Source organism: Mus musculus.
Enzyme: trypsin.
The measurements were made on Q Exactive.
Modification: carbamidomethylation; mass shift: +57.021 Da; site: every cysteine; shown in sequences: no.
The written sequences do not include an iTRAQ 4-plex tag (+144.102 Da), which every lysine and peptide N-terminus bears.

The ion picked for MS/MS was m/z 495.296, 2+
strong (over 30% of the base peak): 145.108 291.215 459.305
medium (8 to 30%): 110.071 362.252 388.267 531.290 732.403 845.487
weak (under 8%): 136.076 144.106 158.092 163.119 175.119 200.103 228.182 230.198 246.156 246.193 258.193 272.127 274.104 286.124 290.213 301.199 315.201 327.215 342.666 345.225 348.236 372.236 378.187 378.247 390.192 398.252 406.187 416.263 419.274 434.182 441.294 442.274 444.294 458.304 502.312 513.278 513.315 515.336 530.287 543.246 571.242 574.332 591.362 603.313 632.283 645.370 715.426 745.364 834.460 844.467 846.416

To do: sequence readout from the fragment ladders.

A precursor at m/z 495.296 with charge 2+ means a neutral mass of 988.577 Da.

y ladder (C-terminus first), start = water + proton (19.018):
y1 291.215: +272.197 = K(+144.10)
y2 362.252: +71.037 = A
y3 459.305: +97.053 = P
y4 574.332: +115.027 = D
y5 645.370: +71.038 = A
y6 732.403: +87.033 = S
Between the last y ion and the whole peptide (MH+): 257.18 = L/I with the terminal +144.10

From a start of one proton (1.007), the b ions read from the N-terminal end:
b1 258.193: +257.186 = L/I with the terminal +144.10
b2 345.225: +87.032 = S
b3 416.263: +71.038 = A
b4 531.290: +115.027 = D
(MH+ - H2O) less the final b ion: 440.28 = residues not identified by this step

The match is the peptide ISADPAK. Its calculated mass is 988.580 Da. Telling L from I takes more than these masses.

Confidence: 99%
Identified fragments: 459.305 [y3]; 291.215 [y1]; 145.108 [whole tag]; 531.290 [b4]; 362.252 [y2]; 732.403 [y6]; 388.267 [a3]; 258.193 [b1]; 230.198 [a1]; 416.263 [b3]; 345.225 [b2]; 441.294 [y3-H2O]; 574.332 [y4]; 398.252 [b3-H2O]; 645.370 [y5]; 274.104 [internal SAD]; 513.278 [b4-H2O]; 327.215 [b2-H2O]; 442.274 [y3-NH3]